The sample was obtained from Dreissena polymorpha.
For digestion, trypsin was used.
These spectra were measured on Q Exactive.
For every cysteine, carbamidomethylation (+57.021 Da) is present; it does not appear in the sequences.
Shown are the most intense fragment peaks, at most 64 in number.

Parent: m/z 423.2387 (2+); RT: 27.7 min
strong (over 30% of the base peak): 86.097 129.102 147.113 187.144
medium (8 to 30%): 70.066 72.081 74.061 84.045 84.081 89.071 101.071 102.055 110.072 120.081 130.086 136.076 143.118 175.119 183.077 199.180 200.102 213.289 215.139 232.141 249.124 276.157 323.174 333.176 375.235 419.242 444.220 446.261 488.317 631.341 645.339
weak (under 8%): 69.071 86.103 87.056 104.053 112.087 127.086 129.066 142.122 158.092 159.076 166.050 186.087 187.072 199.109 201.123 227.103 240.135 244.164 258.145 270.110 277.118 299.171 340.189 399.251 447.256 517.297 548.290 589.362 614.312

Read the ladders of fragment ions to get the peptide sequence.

With m/z 423.2387 and charge 2+, the precursor has a neutral mass of 844.463 Da.

The y-ion series, read from the C-terminus, with a start of 19.018 (water plus a proton):
y1 147.113: +128.095 = K
y2 276.157: +129.044 = E
y3 333.176: +57.019 = G
y4 446.261: +113.085 = L/I
y5 517.297: +71.036 = A
y6 631.341: +114.044 = N
From the last y ion to the intact peptide (MH+): 214.13 = tentatively L/I + T, order unknown

Putting the steps together: (214.13 Da)NALGEK. This is not a full sequence. Each L may be isoleucine.

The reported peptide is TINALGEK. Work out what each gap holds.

Gap 214.13 -> TI (214.132)
Whole peptide: calculated 844.465 Da, measured 844.463.

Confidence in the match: near certain
Peak annotations:
147.11: y1+
276.16: y2+
333.18: y3+
446.26: y4+
517.30: y5+
631.34: y6+
215.14: b2+
129.10: y1-H2O+
130.09: y1-NH3+
258.15: y2-H2O+
614.31: y6-NH3+
74.06: a1+
187.14: a2+
158.09: int(NA-CO)
159.08: int(GE-CO)
186.09: int(NA)
187.07: int(GE)
299.17: int(INA)
84.05: imm E-H2O
84.08: imm K-NH3
86.10: imm L/I
87.06: imm N
102.06: imm E